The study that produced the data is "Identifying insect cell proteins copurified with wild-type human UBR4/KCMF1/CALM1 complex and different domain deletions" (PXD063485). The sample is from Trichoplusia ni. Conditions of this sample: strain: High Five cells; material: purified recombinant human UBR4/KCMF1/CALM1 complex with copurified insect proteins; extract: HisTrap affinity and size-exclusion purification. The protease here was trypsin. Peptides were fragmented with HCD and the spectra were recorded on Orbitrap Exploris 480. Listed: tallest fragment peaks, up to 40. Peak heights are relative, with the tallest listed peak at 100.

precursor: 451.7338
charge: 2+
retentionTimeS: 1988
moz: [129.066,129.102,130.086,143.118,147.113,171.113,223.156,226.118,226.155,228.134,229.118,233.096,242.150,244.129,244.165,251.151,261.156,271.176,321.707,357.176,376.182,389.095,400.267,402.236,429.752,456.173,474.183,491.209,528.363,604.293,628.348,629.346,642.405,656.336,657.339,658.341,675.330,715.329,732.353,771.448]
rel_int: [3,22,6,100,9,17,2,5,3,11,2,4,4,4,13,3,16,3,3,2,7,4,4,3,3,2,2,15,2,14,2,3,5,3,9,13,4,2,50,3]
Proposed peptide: GIGAIDDNK
Confidence: confident
Modifications: none
Calculated mass: 901.4505 Da
Cleavages seen: 7 of 8
Source protein: Citrate synthase (LOC113496076, A0A7E5VS57)
Location: 228-236
Organism: Trichoplusia ni
Marked peaks: int. GA (129.066), y(1)-H2O (129.102), y(1)-NH3 (130.086), a(2) (143.118), y(1) (147.113), b(2) (171.113), b(3) (228.134), int. ID (229.118), int. IGA (242.150), y(2)-NH3 (244.129), y(2) (261.156), int. GAID (357.176), y(3) (376.182), y(4)-NH3 (474.183), y(4) (491.209), y(5) (604.293), y(6) (675.330), y(7)-NH3 (715.329), y(7) (732.353)